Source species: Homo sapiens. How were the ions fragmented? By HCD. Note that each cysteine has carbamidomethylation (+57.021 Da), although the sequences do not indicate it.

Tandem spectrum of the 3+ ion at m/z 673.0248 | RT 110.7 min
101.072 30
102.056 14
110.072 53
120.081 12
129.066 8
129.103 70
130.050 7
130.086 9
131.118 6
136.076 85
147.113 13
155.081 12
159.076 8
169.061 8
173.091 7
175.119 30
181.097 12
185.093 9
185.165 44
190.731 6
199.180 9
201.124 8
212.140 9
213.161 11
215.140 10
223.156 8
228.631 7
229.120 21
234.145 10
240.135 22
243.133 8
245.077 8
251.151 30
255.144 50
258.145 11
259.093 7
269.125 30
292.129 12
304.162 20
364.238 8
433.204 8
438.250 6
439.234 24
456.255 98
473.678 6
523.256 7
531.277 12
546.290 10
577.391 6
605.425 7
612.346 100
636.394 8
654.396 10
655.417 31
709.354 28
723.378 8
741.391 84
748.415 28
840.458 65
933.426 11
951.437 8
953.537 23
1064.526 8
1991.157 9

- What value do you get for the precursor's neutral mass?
  2016.053 Da, obtained as 3 × (m/z − 1.00728).

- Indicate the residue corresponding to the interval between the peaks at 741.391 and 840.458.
  The step is 99.067; valine (V) has residue mass 99.068 and matches it.

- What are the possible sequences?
  1. EKTTAEYQLLVEGVPSPR: 99%

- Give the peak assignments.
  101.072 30 imm Q
102.056 14 a1
110.072 53 unassigned
120.081 12 unassigned
129.066 8 unassigned
129.103 70 unassigned
130.050 7 unassigned
130.086 9 unassigned
131.118 6 unassigned
136.076 85 imm Y
147.113 13 unassigned
155.081 12 internal-TA-18
159.076 8 unassigned
169.061 8 unassigned
173.091 7 internal-TA
175.119 30 y1
181.097 12 unassigned
185.093 9 internal-PS
185.165 44 internal-LV-28
190.731 6 unassigned
199.180 9 unassigned
201.124 8 internal-VE-28
212.140 9 unassigned
213.161 11 internal-LV
215.140 10 unassigned
223.156 8 unassigned
228.631 7 y4(2+)
229.120 21 internal-VE
234.145 10 unassigned
240.135 22 b2-18
243.133 8 unassigned
245.077 8 unassigned
251.151 30 unassigned
255.144 50 y2-17
258.145 11 b2
259.093 7 unassigned
269.125 30 unassigned
292.129 12 internal-YQ
304.162 20 unassigned
364.238 8 unassigned
433.204 8 unassigned
438.250 6 y4-18
439.234 24 y4-17
456.255 98 y4
473.678 6 unassigned
523.256 7 unassigned
531.277 12 b5
546.290 10 unassigned
577.391 6 unassigned
605.425 7 unassigned
612.346 100 y6
636.394 8 unassigned
654.396 10 unassigned
655.417 31 unassigned
709.354 28 unassigned
723.378 8 y7-18
741.391 84 y7
748.415 28 unassigned
840.458 65 y8
933.426 11 b8-18
951.437 8 b8
953.537 23 y9
1064.526 8 b9
1991.157 9 unassigned